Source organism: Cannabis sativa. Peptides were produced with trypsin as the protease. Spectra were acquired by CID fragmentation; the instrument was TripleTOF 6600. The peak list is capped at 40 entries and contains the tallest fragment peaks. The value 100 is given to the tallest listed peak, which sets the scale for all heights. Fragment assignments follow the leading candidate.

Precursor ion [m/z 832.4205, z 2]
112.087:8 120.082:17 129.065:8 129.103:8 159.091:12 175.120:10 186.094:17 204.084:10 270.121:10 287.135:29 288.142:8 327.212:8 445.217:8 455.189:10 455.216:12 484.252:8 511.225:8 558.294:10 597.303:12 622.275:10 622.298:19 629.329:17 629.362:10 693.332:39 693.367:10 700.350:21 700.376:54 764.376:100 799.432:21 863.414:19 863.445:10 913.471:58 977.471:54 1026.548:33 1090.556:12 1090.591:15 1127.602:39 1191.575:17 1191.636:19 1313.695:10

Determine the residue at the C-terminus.
R, that is, arginine.

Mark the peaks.
ion	m/z
y1	175.120
y6	622.298
y7	693.332
y8	764.376
y9	863.445
y10	977.471
y11	1090.556
y12	1191.636
b3	287.135
y8-CH4SO	700.376
y13-CH4SO	1313.695
imm. R-NH3	112.087
imm. W	159.091

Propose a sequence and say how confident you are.
GQTWTLNVAAGTAM(+15.99)AR
Certainty: very high

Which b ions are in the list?
b3.

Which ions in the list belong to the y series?
y1, y6, y7, y8, y9, y10, y11 and y12.